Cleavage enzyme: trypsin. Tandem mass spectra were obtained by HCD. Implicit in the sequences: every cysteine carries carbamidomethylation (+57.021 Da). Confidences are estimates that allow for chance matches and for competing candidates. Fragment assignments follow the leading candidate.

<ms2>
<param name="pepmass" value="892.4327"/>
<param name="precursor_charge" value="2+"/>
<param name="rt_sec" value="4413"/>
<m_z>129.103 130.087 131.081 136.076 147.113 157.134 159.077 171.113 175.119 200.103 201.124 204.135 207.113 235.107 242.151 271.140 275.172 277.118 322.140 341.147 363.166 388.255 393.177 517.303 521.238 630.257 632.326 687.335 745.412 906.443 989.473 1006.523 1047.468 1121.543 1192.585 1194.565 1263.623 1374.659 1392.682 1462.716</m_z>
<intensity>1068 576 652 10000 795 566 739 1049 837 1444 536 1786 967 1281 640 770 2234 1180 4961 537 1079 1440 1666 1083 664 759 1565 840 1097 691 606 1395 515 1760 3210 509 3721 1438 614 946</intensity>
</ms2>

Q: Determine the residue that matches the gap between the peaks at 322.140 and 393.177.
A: The match is alanine (A): gap 71.037, residue mass 71.037.

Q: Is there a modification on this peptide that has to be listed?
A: Nope.

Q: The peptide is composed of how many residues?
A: 17 residues.

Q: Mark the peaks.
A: y1 +K (147.11); y2 +G (204.14); y3 +A (275.17); y4 +L (388.26); y5 +E (517.30); y6 +D (632.33); y7 +L (745.41); y9 +NF (1006.52); y10 +D (1121.54); y11 +A (1192.59); y12 +A (1263.62); y14 +AQ (1462.72); b2 +SA (159.08); b3 +Y (322.14); b4 +A (393.18); b5 +Q (521.24); y1-H2O (129.10); y1-NH3 (130.09); y13-NH3 (1374.66); y13-H2O++ (687.34); a2 (131.08); internal AQ (200.10); internal AY-CO (207.11); internal AY (235.11); internal LAG (242.15); internal AQA (271.14); internal YAQ (363.17); imm Y (136.08)

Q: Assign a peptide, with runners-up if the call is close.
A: SAYAQAADNFLDELAGK 0.99

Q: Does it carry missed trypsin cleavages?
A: There are none.

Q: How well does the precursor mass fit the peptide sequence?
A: Calc. m/z 892.4285, error +4.7 ppm.

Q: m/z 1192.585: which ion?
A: The signal at m/z 1192.585 corresponds to y11, namely the last 11 residues (ADNFLDELAGK), charge 1+.